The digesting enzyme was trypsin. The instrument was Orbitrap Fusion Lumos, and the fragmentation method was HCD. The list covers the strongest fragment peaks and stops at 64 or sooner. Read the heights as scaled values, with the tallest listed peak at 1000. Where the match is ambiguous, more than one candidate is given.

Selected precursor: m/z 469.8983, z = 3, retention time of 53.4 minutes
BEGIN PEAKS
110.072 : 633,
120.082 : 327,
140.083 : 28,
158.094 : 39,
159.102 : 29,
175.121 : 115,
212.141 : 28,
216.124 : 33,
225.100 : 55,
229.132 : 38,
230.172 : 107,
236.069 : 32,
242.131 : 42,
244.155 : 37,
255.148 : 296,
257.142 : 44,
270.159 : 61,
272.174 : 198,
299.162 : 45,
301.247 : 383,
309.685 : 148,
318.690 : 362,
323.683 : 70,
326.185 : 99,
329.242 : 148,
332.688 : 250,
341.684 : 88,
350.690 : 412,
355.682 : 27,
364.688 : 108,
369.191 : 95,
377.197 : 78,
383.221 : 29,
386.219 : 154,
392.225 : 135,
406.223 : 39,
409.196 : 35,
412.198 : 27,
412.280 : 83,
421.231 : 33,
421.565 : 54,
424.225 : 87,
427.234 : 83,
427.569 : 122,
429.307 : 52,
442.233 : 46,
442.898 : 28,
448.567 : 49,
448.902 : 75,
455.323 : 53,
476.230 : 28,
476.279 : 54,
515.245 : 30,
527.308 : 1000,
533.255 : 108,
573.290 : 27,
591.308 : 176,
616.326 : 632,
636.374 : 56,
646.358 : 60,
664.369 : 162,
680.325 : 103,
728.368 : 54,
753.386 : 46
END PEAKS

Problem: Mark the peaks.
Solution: 110.072 (immonium H), 120.082 (immonium F), 158.094 (y1-NH3), 175.121 (y1), 230.172 (intact tag), 255.148 (y2-NH3), 272.174 (y2), 301.247 (a1), 329.242 (b1), 355.682 (b4-H2O^2), 364.688 (b4^2), 369.191 (y3-NH3), 377.197 (y6-CH4SO^2), 386.219 (y3), 409.196 (y6^2), 412.280 (b2-CH4SO), 448.567 (p-CH4SO^3), 448.902 (p-CH4SO^3+i), 476.279 (b2), 515.245 (y4-H2O), 527.308 (b3-CH4SO), 533.255 (y4), 591.308 (b3), 616.326 (y5-CH4SO), 664.369 (b4-CH4SO), 680.325 (y5), 728.368 (b4), 753.386 (y6-CH4SO)

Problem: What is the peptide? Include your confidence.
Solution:
#1 (+229.16)-VM(+15.99)DHFM(+15.99)NPR: very strong, 99%